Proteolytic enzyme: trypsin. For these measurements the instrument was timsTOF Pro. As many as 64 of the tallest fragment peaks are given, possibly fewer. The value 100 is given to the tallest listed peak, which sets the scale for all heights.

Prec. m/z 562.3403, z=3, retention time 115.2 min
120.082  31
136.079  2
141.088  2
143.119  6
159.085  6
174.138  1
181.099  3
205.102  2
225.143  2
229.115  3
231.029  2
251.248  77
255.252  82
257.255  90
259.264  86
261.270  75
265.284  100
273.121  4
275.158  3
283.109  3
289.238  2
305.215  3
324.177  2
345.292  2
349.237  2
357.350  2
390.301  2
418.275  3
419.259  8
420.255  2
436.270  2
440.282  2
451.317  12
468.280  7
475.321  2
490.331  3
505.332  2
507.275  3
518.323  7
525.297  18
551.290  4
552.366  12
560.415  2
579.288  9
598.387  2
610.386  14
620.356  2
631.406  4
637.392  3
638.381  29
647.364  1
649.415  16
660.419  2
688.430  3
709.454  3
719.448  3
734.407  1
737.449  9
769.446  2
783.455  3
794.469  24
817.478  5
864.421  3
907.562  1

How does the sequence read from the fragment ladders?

Charge 3+ and m/z 562.3403 put the neutral mass of the precursor at 1683.999 Da.

Starting from water plus a proton (19.018), the y series reads from the C-terminus:
y1 451.317: +432.299 = K(+304.21)
y2 552.366: +101.049 = T
y3 649.415: +97.049 = P
From the last y ion to the whole peptide (MH+): 1035.59 = a gap that this step does not resolve

b series | from N-terminus | start H+ (1.007):
b1 468.280: +467.273 = Y with the terminal +304.21
b2 525.297: +57.017 = G
b3 638.381: +113.084 = L/I
b4 737.449: +99.068 = V
b5 794.469: +57.020 = G
b6 907.562: +113.093 = L/I

The complement of y 649.415 lies 129.04 from b 907.562: E

Record: peptide [TMTpro]-YGLVGLEPTK[TMTpro], matched; mass 1684.006 Da, calculated. These steps cannot tell L from I.

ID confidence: 99%
Matched peaks: 305.22 (whole tag) | 440.28 (a1) | 451.32 (y1) | 468.28 (b1) | 525.30 (b2) | 552.37 (y2) | 610.39 (a3) | 631.41 (y3-18) | 638.38 (b3) | 649.42 (y3) | 709.45 (a4) | 737.45 (b4) | 794.47 (b5) | 907.56 (b6)